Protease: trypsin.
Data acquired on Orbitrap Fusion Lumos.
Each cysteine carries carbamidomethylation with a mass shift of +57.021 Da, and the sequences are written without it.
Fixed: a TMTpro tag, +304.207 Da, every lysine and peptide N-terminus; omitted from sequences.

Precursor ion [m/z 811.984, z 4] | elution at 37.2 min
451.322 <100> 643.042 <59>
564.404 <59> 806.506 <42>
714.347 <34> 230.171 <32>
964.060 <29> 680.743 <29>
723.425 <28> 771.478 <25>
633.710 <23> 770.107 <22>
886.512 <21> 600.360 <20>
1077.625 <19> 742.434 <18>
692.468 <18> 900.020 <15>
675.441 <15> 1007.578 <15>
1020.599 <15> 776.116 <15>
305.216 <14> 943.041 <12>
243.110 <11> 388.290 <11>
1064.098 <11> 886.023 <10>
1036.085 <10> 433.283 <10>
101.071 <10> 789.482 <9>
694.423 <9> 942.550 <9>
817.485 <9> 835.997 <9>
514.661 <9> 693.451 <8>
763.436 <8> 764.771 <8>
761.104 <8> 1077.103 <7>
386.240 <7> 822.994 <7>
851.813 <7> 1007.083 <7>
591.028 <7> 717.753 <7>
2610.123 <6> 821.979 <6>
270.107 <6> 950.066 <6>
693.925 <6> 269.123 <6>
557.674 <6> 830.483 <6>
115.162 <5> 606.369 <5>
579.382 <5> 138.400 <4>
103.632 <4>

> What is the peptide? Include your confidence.
QKEKDEQQLQGTINQLK
Match confidence: very strong
Competing matches: none found

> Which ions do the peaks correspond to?
451.322: y1
643.042: b8^3
564.404: y2
806.506: y4
964.060: b8^2
680.743: b9^3
723.425: b10^3
771.478: b5^2
600.360: b7^3
742.434: b11^3
692.468: y3
900.020: b7^2
675.441: y3-NH3
1020.599: b9^2
776.116: b12^3
305.216: whole tag
243.110: internal-NQ
433.283: b2^2
101.071: Q immonium
789.482: y4-NH3
835.997: b6^2
514.661: b5^3
851.813: b14^3
557.674: b6^3

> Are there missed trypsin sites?
Missed cleavage count: 2; located after K2 and K4.